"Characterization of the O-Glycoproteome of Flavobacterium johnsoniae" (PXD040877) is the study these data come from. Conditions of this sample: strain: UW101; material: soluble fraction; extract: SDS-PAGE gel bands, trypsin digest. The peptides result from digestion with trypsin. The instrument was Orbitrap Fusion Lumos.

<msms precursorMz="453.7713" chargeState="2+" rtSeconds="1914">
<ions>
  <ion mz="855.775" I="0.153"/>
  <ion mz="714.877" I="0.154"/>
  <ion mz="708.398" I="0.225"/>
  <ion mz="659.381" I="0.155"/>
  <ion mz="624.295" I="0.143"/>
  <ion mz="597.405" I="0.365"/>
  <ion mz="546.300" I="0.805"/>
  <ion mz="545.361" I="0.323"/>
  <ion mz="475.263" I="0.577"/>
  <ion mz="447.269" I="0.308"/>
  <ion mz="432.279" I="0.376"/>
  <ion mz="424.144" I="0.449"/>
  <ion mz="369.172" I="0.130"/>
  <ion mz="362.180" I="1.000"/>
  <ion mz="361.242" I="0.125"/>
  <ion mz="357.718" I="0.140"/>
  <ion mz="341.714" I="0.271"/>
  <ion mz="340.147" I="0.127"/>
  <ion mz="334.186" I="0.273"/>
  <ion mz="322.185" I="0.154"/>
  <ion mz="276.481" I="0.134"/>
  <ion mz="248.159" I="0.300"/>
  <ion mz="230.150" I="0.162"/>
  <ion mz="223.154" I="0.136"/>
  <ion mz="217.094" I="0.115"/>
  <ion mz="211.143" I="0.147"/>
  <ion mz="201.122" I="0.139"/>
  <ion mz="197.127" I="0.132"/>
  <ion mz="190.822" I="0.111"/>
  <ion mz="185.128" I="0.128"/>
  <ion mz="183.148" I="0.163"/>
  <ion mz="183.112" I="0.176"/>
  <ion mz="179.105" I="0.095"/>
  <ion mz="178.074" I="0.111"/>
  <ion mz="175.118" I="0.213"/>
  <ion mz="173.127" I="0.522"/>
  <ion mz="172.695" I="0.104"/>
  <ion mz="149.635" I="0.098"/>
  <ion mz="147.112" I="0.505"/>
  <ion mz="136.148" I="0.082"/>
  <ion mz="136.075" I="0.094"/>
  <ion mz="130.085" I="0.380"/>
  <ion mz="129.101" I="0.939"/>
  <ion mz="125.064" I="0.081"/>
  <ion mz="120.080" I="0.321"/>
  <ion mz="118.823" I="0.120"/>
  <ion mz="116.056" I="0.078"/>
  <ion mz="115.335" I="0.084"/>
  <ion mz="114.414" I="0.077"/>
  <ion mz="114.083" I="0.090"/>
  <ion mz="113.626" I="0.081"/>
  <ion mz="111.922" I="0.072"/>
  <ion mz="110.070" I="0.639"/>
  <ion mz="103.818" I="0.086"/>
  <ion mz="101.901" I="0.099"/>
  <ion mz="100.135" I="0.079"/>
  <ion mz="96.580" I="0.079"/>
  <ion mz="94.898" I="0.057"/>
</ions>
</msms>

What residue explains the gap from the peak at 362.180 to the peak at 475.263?
A gap of 113.083 fits leucine or isoleucine (L/I), residue mass 113.084.

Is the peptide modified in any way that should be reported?
Yes. To be listed: cyclisation to pyroglutamate on the N-terminus.

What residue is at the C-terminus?
Lysine, i.e. K.

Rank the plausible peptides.
[Gln->pyro-Glu]-QIHIALTK
Confidence: firm

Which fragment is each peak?
362.180 [b3], 129.101 [y1-18], 546.300 [b5], 110.070 [imm(H)], 475.263 [b4], 147.112 [y1], 130.085 [y1-17], 432.279 [y4], 545.361 [y5], 447.269 [a4], 248.159 [y2], 334.186 [a3], 341.714 [y6(2+)], 230.150 [y2-18], 659.381 [b6], 322.185 [internal-HIA], 197.127 [a2], 185.128 [internal-IA], 361.242 [y3]

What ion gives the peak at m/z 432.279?
m/z 432.279 is y4: the last 4 residues (ALTK), charge 1+.

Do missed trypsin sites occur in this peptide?
The peptide contains none.

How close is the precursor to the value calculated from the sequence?
Using the theoretical m/z of 453.7740, one obtains an error of -6.0 ppm.